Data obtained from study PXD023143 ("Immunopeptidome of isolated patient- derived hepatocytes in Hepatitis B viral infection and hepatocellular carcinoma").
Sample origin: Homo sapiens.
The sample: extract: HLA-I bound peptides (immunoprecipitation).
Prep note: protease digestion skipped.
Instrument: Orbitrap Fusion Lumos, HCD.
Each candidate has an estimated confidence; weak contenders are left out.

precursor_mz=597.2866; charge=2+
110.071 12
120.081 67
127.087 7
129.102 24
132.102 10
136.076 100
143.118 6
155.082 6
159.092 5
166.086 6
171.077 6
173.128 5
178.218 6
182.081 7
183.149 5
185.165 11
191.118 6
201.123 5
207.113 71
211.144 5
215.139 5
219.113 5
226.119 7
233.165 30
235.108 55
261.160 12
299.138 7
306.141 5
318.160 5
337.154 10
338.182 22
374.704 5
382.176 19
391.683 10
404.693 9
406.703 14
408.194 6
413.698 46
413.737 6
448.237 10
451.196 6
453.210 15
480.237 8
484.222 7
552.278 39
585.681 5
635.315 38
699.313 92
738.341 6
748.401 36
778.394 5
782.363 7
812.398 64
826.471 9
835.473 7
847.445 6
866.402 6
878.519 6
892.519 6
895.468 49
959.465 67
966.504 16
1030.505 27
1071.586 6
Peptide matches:
#1 YAFLM[Oxidation]VDRY (99%)
Molecular formula: C56H80N12O15S
Calculated mass: 1192.5587 Da
Precursor mass error: -0.0 ppm
Share of listed intensity explained: 74%
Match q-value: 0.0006
Source protein: Protein TASOR (TASOR, Q9UK61)
Species: Homo sapiens
Neutral mass: 1192.559 Da
Residues the ladder does not order: none
Explained peaks: {"182.081": "y1", "338.182": "y2", "453.210": "y3", "552.278": "y4", "699.313": "y5", "812.398": "y6", "406.703": "y6^2", "959.465": "y7", "480.237": "y7^2", "1030.505": "y8", "235.108": "b2", "382.176": "b3", "635.315": "y5-CH4SO", "748.401": "y6-CH4SO", "374.704": "y6-CH4SO^2", "895.468": "y7-CH4SO", "448.237": "y7-CH4SO^2", "966.504": "y8-CH4SO", "207.113": "a2", "191.118": "internal-AF-CO", "219.113": "internal-AF", "233.165": "internal-FL-CO", "261.160": "internal-FL", "408.194": "internal-FLM[Oxidation]", "120.081": "imm. F", "136.076": "imm. Y"}